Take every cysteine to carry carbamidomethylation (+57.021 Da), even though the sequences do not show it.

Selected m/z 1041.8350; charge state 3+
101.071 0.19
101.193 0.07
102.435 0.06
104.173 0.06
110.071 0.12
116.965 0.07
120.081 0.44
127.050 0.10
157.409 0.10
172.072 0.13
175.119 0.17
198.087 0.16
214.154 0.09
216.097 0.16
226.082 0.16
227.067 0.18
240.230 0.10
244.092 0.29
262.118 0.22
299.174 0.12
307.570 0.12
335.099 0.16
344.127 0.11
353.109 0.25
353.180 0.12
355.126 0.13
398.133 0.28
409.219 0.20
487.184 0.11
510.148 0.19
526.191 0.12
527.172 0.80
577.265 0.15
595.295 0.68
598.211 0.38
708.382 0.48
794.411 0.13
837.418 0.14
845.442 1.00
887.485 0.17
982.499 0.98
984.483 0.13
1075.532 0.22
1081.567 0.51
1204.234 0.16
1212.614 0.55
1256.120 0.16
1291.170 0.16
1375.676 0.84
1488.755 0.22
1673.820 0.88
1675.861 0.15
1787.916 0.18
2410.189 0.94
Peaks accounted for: y1 +R 175.119, y3 +AY 409.219, y4 +W 595.295, y5 +L 708.382, y6 +H 845.442, y7 +H 982.499, y8 +V 1081.567, y9 +M 1212.614, y10 +Y 1375.676, y11 +L 1488.755, y13++ +GQ 837.418, y20 2410.189, b2 +QD 244.092, b2-H2O 226.082, b2-NH3 227.067, b4-NH3 398.133, b5-H2O 526.191, b5-NH3 527.172, b6-NH3 598.211, a1 101.071, a2 216.097, int(GN) 172.072, int(GGF) 262.118, int(QIG) 299.174, H immonium 110.071, F immonium 120.081
Peptide candidates: {"QDGNEAVGGFFSQIGQLYMVHHLWAYR": 0.99}
Formula: C143H203N39O39S
Bonds covered: 13 of 26
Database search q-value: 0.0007
Precursor neutral mass: 3122.483 Da

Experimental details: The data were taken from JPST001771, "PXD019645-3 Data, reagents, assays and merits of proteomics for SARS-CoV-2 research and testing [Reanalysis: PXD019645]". The sample was digested using trypsin. Data were collected on Orbitrap Fusion Lumos.